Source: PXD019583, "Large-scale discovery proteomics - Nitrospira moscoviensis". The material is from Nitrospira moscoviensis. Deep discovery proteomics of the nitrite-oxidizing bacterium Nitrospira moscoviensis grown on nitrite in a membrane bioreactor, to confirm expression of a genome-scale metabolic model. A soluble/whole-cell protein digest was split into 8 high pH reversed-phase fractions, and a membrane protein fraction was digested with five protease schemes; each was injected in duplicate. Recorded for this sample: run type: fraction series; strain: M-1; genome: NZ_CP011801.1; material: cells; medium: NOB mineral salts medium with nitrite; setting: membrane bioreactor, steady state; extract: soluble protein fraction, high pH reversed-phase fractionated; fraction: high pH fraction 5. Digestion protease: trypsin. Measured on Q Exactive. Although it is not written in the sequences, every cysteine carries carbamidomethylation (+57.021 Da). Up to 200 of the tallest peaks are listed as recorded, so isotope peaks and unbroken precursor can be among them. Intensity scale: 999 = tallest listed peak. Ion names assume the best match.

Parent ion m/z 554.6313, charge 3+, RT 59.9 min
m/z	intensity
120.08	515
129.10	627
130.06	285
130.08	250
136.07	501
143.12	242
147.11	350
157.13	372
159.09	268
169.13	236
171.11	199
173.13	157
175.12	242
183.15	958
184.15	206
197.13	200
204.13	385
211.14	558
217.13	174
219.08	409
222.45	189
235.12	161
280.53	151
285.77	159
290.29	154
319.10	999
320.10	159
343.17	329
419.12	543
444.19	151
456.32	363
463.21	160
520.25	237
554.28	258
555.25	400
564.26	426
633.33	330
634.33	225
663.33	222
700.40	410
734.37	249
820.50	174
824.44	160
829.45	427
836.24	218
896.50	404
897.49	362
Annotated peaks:
147.11 → y_1 +K
204.13 → y_2 +G
463.21 → y_5 +GSN(+0.98)
564.26 → y_6 +T
663.33 → y_7 +V
734.37 → y_8 +A
520.25 → b_4
633.33 → b_5 +I
829.45 → b_7 +PV
129.10 → y_1-18
130.08 → y_1-17
120.08 → F immonium
634.33 → b_5 M+1
First choice: SRFEIPVVAVTGSN(+0.98)GK (good)
Modifications: deamidation on N14 | Error: -3.8 ppm | Share of listed intensity explained: 29% | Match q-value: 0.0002 | From protein: UDP-N-acetylmuramoyl-tripeptide--D-alanyl-D-alanine ligase (murF, A0A0K2G873) | Species: Nitrospira moscoviensis | Neutral mass: 1660.872 Da | Order not fixed by the main ion series: S1-E4, P6-V7, G12-N14